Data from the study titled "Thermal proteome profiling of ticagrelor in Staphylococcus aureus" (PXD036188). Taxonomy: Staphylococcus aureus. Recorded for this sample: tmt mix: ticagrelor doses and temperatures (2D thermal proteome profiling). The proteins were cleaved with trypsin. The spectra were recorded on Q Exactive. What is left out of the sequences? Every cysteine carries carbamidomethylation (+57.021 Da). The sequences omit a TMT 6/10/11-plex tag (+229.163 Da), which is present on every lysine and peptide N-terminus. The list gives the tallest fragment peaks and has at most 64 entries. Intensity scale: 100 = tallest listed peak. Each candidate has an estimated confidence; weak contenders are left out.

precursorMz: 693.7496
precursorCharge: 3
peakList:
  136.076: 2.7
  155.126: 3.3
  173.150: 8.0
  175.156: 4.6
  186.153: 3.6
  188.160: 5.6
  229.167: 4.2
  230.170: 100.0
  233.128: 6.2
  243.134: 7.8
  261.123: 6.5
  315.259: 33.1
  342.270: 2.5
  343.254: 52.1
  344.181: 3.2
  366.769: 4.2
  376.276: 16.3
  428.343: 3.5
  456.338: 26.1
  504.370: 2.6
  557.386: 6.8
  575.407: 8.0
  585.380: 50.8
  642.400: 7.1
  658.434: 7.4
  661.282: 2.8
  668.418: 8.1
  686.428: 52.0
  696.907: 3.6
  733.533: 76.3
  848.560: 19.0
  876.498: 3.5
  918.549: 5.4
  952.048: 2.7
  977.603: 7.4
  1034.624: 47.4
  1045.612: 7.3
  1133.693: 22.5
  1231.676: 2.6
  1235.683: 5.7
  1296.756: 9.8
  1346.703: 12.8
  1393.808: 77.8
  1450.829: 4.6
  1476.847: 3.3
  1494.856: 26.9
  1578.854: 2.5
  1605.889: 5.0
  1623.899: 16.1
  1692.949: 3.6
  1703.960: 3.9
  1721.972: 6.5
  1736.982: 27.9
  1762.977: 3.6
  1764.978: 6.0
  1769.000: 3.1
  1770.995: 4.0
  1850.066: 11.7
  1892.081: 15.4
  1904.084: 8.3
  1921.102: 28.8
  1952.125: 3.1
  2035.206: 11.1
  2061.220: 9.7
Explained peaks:
376.276 y1
733.533 y2
848.560 y3
977.603 y4
1034.624 y5
1133.693 y6
1296.756 y7
1393.808 y8
1494.856 y9
1623.899 y10
1736.982 y11
343.254 b1
456.338 b2
585.380 b3
686.428 b4
1045.612 b7
1231.676 b9
1346.703 b10
1703.960 b11
1476.847 y9-H2O
1605.889 y10-H2O
668.418 b4-H2O
315.259 a1
428.343 a2
557.386 a3
658.434 a4
233.128 int PY-CO
243.134 int LE
261.123 int PY
344.181 int LET
661.282 int PYVGED
136.076 imm. Y
230.170 intact tag
What it could be:
* ILETPYVGEDKK (99%)
Modified residues: only the fixed ones; Error: +1.8 ppm; Share of listed intensity explained: 79%; Backbone bonds with an ion: 11 of 11; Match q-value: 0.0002; Organism: Staphylococcus aureus; Order taken from the database: none